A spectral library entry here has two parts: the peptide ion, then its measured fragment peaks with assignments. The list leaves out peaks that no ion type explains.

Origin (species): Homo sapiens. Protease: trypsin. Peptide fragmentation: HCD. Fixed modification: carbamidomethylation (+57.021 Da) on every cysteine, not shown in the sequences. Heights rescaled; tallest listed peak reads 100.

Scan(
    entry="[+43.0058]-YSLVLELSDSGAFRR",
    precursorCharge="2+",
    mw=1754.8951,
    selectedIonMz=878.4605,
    mz=np.array([120.081, 136.076, 175.119, 179.082, 201.123, 207.076, 213.160, 243.134, 276.098, 294.109, 300.192, 342.202, 379.198, 389.182, 407.192, 504.765, 506.261, 569.286, 619.344, 625.828, 675.364, 676.352, 693.379, 731.905, 748.388, 775.420, 791.378, 808.406, 869.448, 869.942, 895.437, 991.497, 1008.523, 1119.558, 1120.538, 1137.565, 1232.644, 1233.624, 1250.649, 1332.691, 1349.718, 1581.789]),
    y=np.array([9, 16, 53, 20, 10, 20, 12, 9, 39, 76, 10, 9, 12, 97, 100, 31, 76, 10, 16, 19, 20, 27, 94, 10, 9, 21, 13, 9, 17, 87, 20, 25, 19, 9, 36, 23, 8, 47, 33, 21, 13, 9]),
    annotation=["imm(F)", "imm(Y)", "y1", "a1", "internal SL", "b1", "internal LV", "internal LE", "b2-H2O", "b2", "internal SLV", "internal VLE", "a3", "b3-H2O", "b3", "y9++", "b4", "y10++", "b5", "y11++", "y12++", "y6-NH3", "y6", "y13++", "b6", "y14++", "y7-NH3", "y7", "precursor-H2O++", "precursor-NH3++", "y8", "y9-NH3", "y9", "y10-H2O", "y10-NH3", "y10", "y11-H2O", "y11-NH3", "y11", "y12-NH3", "y12", "b14"]
)
Probability correct: 99%

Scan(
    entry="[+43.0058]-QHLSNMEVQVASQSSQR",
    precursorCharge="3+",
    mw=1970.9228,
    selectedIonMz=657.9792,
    mz=np.array([200.139, 216.098, 228.134, 261.090, 309.130, 373.181, 377.668, 390.209, 422.214, 433.676, 442.189, 477.240, 486.746, 491.723, 509.246, 555.749, 588.272, 605.293, 623.288, 674.321, 675.302, 692.330, 745.356, 754.327, 763.367, 844.425, 855.371, 862.436, 866.339, 883.370, 965.409, 973.467, 982.438, 990.493, 1089.563, 1093.477, 1110.496]),
    y=np.array([6, 3, 20, 3, 9, 3, 4, 9, 10, 5, 22, 24, 10, 21, 6, 4, 3, 26, 21, 3, 3, 67, 6, 29, 100, 5, 3, 52, 6, 88, 4, 9, 30, 29, 5, 4, 30]),
    annotation=["internal VQ-CO", "internal SQ", "internal VQ", "internal ME", "b2", "y3-NH3", "b6++", "y3", "b3", "b7-NH3++", "b7++", "y4", "y9-H2O++", "b8++", "b4", "b9++", "y5-NH3", "y5", "b5", "y6-H2O", "y6-NH3", "y6", "y7-H2O", "b6", "y7", "y8-H2O", "a7", "y8", "b7-NH3", "b7", "b8-NH3", "y9-NH3", "b8", "y9", "y10", "b9-NH3", "b9"]
)
Probability correct: 99%

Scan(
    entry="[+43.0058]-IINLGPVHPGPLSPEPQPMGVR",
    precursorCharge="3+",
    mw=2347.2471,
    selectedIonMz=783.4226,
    mz=np.array([270.181, 341.218, 384.224, 391.208, 392.709, 497.310, 505.758, 731.378, 790.901, 799.909, 897.969, 926.479, 983.020, 1010.506, 1031.529, 1040.043, 1088.073, 1096.586, 1364.698, 1461.748]),
    y=np.array([29, 18, 42, 20, 15, 14, 7, 18, 7, 13, 26, 100, 27, 26, 10, 49, 8, 26, 6, 51]),
    annotation=["b2", "internal INL", "b3", "internal GPVH", "y7++", "b4", "y9++", "y14++", "y15-H2O++", "y15++", "y17++", "y18++", "y19++", "y9", "y20-NH3++", "y20++", "y21-NH3++", "y21++", "y13", "y14"]
)
Probability correct: 99%